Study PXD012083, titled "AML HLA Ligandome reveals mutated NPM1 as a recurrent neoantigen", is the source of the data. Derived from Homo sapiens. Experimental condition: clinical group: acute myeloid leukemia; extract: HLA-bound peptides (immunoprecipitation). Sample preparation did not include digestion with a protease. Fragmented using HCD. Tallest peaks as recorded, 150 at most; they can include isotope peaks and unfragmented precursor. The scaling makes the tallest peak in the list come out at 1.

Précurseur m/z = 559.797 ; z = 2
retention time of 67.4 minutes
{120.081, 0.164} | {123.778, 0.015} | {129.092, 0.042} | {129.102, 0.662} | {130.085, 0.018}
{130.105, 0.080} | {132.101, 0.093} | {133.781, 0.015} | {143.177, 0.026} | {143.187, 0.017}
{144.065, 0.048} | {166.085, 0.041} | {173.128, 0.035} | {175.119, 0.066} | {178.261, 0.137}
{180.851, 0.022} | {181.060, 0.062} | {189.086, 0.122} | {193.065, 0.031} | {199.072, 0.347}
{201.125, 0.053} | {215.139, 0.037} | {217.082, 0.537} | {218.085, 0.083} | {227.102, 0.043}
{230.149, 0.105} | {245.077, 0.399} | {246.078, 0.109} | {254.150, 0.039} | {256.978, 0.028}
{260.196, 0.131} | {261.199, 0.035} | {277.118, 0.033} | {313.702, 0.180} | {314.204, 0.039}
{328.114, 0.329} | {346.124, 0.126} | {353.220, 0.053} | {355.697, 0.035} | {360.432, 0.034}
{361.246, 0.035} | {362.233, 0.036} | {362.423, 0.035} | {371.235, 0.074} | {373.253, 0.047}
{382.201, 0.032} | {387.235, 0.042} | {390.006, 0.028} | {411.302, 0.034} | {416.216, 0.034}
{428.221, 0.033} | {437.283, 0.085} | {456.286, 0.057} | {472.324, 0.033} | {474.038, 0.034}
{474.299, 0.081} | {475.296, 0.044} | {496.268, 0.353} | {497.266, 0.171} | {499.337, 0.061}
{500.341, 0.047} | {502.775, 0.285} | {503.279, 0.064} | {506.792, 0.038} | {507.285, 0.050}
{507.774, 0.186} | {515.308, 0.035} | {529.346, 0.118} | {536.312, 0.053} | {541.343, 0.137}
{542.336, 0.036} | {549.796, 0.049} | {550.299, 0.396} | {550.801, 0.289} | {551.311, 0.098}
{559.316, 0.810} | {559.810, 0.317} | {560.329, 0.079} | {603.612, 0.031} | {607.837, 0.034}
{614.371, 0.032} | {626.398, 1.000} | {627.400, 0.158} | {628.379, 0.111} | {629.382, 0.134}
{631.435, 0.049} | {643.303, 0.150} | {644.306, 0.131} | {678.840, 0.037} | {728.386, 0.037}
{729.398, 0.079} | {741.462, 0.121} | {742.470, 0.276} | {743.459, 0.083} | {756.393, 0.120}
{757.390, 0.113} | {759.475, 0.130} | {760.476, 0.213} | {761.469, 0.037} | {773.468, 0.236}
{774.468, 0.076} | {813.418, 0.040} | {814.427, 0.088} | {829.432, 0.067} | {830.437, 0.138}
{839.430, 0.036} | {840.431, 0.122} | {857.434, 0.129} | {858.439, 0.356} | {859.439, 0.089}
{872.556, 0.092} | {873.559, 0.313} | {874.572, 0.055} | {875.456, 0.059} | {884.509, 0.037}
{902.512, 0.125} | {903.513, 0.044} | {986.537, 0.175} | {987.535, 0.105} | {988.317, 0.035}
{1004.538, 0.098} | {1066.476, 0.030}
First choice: DTEFPGVVVR, probability 0.99
Chemical formula: C50H79N13O16
Monoisotopic mass: 1117.5768 Da
Intensity explained: 29%
Bonds covered: 7 of 9
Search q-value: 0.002
Source protein: CCR4-NOT transcription complex subunit 8 (CNOT8, Q9UFF9)
Protein's organism: Homo sapiens
Residues the ladder does not order: D1-T2
Fragment assignments: 120.081 (imm(F)), 175.119 (y1), 189.086 (a2), 199.072 (b2-H2O), 217.082 (b2), 218.085 (b2 M+1), 254.150 (internal-PGV), 313.702 (y6^2), 314.204 (y6^2 M+1), 328.114 (b3-H2O), 346.124 (b3), 353.220 (internal-PGVV), 373.253 (y3), 387.235 (y7^2), 472.324 (y4), 529.346 (y5), 626.398 (y6), 627.400 (y6 M+1), 773.468 (y7), 774.468 (y7 M+1), 884.509 (y8-H2O), 902.512 (y8), 903.513 (y8 M+1), 986.537 (y9-NH3), 987.535 (y9-NH3 M+1)
Probable second peptide in the scan: DELERITKL (2+), giving 132.101 (y1), 245.077 (b2), 260.196 (y2), 361.246 (y3), 643.303 (b5), 756.393 (b6), 759.475 (y6), 857.434 (b7), 872.556 (y7)